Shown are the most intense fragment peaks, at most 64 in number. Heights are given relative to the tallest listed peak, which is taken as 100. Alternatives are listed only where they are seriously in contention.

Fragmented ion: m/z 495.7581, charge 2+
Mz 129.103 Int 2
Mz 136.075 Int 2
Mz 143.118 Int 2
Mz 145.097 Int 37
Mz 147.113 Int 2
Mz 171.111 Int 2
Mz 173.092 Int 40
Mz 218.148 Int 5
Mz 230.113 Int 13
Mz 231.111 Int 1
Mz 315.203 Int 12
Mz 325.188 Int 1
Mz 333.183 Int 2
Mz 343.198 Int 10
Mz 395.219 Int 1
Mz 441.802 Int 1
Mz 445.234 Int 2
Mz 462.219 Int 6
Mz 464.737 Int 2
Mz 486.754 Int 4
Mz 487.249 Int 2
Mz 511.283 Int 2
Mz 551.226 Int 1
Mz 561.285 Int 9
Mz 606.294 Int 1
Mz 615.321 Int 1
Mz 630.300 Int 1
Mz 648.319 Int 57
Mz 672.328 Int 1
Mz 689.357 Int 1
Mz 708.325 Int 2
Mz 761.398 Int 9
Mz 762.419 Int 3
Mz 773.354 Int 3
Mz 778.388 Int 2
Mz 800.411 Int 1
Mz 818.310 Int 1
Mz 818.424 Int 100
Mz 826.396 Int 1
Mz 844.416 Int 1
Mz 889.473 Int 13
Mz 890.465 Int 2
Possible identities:
1. TAGLSVEDAK 99%
Modifications: none
Chemical formula: C41H71N11O17
Calculated mass: 989.5029 Da
Mass error: -1.3 ppm
Intensity explained: 92%
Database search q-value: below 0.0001
Precursor neutral mass: 989.502 Da
Peaks accounted for: 818.424 is y(8) | 648.319 is y(6) | 173.092 is b(2) | 145.097 is a(2) | 230.113 is b(3) | 889.473 is y(9) | 315.203 is a(4) | 343.198 is b(4) | 561.285 is y(5) | 761.398 is y(7) | 462.219 is y(4) | 218.148 is y(2) | 486.754 is precursor-H2O^2+ | 773.354 is b(8) | 333.183 is y(3) | 129.103 is y(1)-H2O | 445.234 is y(9)^2+ | 487.249 is precursor-NH3^2+ | 511.283 is b(6)-H2O | 147.113 is y(1) | 325.188 is b(4)-H2O | 844.416 is b(9) | 630.300 is y(6)-H2O | 800.411 is y(8)-H2O | 826.396 is b(9)-H2O

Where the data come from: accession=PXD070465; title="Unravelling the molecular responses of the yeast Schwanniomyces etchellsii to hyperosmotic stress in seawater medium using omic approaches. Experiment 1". Conditions of this sample: organism: Schwanniomyces etchellsii; strain: CECT 11406; material: yeast cells. Cleavage enzyme: trypsin. Source instrument: TripleTOF 6600+.